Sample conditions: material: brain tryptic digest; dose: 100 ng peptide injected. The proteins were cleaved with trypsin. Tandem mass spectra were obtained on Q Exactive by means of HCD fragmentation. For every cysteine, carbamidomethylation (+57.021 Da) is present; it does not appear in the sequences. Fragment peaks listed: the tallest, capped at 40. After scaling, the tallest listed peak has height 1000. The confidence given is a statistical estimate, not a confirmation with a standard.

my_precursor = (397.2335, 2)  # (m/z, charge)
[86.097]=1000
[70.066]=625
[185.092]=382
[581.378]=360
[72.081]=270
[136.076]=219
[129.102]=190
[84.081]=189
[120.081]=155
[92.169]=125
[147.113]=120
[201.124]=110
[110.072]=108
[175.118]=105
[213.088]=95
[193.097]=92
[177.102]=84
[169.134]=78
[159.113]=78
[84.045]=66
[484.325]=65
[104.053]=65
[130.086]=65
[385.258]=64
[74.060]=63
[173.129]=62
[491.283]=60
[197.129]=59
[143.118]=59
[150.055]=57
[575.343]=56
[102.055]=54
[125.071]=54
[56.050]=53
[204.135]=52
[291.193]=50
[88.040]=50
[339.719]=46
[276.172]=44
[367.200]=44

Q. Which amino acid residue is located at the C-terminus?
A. R, arginine.

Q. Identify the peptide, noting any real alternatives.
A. DPPVLPR [fairly high]

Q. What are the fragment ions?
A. 175.118 [y1], 385.258 [y3], 484.325 [y4], 581.378 [y5], 291.193 [y5++], 339.719 [y6++], 213.088 [b2], 88.040 [a1], 185.092 [a2], 169.134 [internal PV-CO], 197.129 [internal PV], 70.066 [P immonium], 72.081 [V immonium], 86.097 [L/I immonium]

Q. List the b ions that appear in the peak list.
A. b2.

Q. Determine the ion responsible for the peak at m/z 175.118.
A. The peak at m/z 175.118 comes from y1, that is, the last residue (R), charge 1+.

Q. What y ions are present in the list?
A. y1, y3, y4, y5 and y6.